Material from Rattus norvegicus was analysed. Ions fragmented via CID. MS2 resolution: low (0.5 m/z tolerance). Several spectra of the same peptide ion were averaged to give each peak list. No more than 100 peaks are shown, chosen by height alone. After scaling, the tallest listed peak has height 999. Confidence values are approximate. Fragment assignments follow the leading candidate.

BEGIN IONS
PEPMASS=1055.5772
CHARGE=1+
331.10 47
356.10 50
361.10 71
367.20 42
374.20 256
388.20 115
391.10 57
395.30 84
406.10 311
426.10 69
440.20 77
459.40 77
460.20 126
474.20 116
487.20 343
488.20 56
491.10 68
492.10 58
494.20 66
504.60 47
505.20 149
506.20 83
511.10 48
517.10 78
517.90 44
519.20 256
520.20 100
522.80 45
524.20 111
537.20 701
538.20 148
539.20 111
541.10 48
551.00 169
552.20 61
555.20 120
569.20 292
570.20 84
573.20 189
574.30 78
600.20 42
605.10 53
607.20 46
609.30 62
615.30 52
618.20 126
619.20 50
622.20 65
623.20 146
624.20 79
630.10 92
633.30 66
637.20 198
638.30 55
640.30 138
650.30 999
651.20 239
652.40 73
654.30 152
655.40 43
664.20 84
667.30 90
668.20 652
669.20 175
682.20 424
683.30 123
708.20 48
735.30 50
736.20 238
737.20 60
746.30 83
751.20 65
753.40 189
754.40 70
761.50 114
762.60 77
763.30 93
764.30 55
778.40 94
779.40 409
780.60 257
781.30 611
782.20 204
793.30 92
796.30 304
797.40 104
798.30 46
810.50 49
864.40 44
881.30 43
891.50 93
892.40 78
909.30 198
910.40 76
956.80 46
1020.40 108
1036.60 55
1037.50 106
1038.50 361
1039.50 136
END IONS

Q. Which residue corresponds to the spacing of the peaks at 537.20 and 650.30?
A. Here the gap is 113.10, a match for leucine or isoleucine (L/I) with its residue mass of 113.08.

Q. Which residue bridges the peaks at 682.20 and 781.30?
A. The residue mass of valine (V) is 99.07, which matches the gap of 99.10.

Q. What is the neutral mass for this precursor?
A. 1054.570 Da, which is the difference m/z − 1.00728 multiplied by 1.

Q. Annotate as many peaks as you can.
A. y3 +VQK at 374.20; y4 +Y at 537.20; y5 +I at 650.30; y6 +E at 779.40; b3 +YIE at 406.10; b4 +I at 519.20; b5 +Y at 682.20; b6 +V at 781.30; b7 +Q at 909.30; b5-H2O at 664.20; b6-H2O at 763.30; a5 at 654.30; parent-H2O at 1037.50; parent-NH3 at 1038.50; b4 13C at 520.20; y4 13C at 538.20; y5 13C at 651.20; b5 13C at 683.30; b6-H2O 13C at 764.30; y6 13C at 780.60; b6 13C at 782.20; b7 13C at 910.40

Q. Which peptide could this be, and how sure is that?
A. YIEIYVQK
Reliability: 99%

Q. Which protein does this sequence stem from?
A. Clathrin heavy chain 1 (Cltc, P11442), residues 799 to 806.

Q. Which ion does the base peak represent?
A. m/z 650.30 is y5: the last 5 residues (IYVQK), charge 1+.

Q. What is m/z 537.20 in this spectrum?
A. That's y4 at m/z 537.20, in other words the last 4 residues (YVQK), charge 1+.